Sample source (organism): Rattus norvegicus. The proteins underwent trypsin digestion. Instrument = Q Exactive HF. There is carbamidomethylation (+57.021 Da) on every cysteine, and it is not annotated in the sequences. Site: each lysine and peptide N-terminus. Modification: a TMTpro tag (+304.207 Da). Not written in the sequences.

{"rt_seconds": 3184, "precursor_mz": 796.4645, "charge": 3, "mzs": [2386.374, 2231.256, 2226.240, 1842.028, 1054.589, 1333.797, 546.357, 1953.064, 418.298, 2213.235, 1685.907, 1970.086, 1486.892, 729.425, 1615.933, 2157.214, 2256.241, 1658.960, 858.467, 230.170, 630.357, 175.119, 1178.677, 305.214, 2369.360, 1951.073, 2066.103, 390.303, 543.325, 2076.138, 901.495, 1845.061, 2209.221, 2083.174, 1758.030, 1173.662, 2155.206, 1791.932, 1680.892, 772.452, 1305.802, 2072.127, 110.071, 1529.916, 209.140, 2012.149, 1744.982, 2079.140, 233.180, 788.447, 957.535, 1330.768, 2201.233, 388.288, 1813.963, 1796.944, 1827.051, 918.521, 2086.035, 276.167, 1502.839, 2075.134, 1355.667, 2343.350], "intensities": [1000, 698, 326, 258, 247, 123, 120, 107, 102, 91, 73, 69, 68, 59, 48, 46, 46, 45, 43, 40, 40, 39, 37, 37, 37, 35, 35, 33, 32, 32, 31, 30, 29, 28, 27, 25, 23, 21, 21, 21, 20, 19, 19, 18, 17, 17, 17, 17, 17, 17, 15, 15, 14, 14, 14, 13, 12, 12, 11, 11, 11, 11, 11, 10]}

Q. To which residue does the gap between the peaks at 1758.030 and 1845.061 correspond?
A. Observed difference: 87.031. Matching residue: serine (S). Residue mass: 87.032.

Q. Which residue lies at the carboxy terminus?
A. Arginine, i.e. R.

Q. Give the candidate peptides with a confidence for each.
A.
1) IQPEEKPVEVSPAVTR | high

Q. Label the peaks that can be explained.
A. 175.119 (y1+ +R) | 276.167 (y2+ +T) | 543.325 (y5+ +PAV) | 630.357 (y6+ +S) | 729.425 (y7+ +V) | 858.467 (y8+ +E) | 957.535 (y9+ +V) | 1054.589 (y10+ +P) | 1486.892 (y11+ +K) | 1615.933 (y12+ +E) | 1744.982 (y13+ +E) | 1842.028 (y14+ +P) | 1970.086 (y15+ +Q) | 418.298 (b1+ +I) | 546.357 (b2+ +Q) | 772.452 (b4+ +PE) | 901.495 (b5+ +E) | 1333.797 (b6+ +K) | 1529.916 (b8+ +PV) | 1658.960 (b9+ +E) | 1758.030 (b10+ +V) | 1845.061 (b11+ +S) | 1953.064 (y15-NH3+) | 1827.051 (b11-H2O+) | 390.303 (a1+) | 1305.802 (a6+) | 788.447 (internal-PEEK) | 305.214 (whole tag)

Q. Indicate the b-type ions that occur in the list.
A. b1, b2, b4, b5, b6, b8, b9, b10 and b11.